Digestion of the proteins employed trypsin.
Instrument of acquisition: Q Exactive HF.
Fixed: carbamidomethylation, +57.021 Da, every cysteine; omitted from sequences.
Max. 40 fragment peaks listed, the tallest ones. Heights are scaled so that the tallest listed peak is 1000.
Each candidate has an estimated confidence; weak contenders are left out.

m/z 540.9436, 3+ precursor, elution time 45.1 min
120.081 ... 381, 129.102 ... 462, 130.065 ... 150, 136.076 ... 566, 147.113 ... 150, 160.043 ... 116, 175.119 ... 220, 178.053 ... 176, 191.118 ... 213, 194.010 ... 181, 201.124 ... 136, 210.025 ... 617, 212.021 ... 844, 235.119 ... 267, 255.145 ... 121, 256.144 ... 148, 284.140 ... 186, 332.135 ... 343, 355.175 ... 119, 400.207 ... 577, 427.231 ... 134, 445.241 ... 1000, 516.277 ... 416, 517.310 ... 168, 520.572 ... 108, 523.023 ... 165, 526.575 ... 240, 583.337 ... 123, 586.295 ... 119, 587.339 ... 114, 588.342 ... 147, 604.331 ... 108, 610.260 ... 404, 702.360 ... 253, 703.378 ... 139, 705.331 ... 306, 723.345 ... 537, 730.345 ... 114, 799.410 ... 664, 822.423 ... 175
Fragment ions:
147.113  y1
445.241  y5
516.277  y6
702.360  y7
799.410  y8
400.207  y8++
235.119  b2
610.260  b5
723.345  b6
822.423  b7
129.102  y1-H2O
427.231  y5-H2O
332.135  b3-H2O
705.331  b6-H2O
256.144  internal-PW-CO
284.140  internal-PW
355.175  internal-PWA
136.076  imm. Y
Peptide: HPDPYIVPWAPGGSK
Reliability: 0.99
Modifications: none
Mass error: -0.4 ppm
Intensity explained: 59%
Backbone bonds with an ion: 8 of 14
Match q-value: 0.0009
Neutral mass: 1619.809 Da